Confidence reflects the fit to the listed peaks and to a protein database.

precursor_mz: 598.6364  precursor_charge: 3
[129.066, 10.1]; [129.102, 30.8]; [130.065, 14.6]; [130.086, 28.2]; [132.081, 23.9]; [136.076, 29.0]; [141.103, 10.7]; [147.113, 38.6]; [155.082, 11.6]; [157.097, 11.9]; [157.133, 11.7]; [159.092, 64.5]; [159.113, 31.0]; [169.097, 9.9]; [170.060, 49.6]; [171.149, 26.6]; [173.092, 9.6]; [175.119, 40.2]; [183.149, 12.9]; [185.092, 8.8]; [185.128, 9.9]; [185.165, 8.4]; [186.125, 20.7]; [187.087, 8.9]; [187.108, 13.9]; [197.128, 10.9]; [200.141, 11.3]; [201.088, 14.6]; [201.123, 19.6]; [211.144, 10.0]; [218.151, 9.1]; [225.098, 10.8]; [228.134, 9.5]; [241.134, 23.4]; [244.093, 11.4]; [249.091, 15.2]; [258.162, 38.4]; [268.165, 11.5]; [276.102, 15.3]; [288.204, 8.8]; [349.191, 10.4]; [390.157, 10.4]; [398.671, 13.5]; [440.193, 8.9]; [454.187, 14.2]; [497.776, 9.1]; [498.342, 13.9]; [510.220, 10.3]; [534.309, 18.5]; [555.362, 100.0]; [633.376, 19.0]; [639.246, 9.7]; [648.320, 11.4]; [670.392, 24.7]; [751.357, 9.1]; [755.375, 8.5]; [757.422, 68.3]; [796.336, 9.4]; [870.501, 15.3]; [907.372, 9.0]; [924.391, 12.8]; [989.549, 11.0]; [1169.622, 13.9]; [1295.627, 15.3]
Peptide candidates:
1. WVDSHGNQLSDGPLLR (99%)
PTMs: none; Molecular formula: C78H120N24O25; Precursor mass error: +1.0 ppm; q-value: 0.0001; Species: Caenorhabditis elegans; Order taken from the database: W1-H5, G6-N7, P13-L14
Fragment annotation: {"immonium W": 159.092, "y1": 175.119, "a2": 258.162, "int(GPL)": 268.165, "y2": 288.204, "b7-NH3 2+": 390.157, "b7 2+": 398.671, "b8-NH3 2+": 454.187, "y4": 498.342, "y5": 555.362, "y6": 670.392, "y7": 757.422, "b7": 796.336, "y8": 870.501, "b8-NH3": 907.372, "b8": 924.391, "y11": 1169.622}

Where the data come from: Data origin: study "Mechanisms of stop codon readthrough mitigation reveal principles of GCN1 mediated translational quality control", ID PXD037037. Organisms in this study: Caenorhabditis elegans and Homo sapiens. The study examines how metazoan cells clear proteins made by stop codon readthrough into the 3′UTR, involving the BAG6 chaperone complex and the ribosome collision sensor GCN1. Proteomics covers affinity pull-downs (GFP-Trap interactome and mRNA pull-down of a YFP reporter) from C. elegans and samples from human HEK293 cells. Protease: trypsin. Recorded with HCD fragmentation (instrument: Q Exactive HF).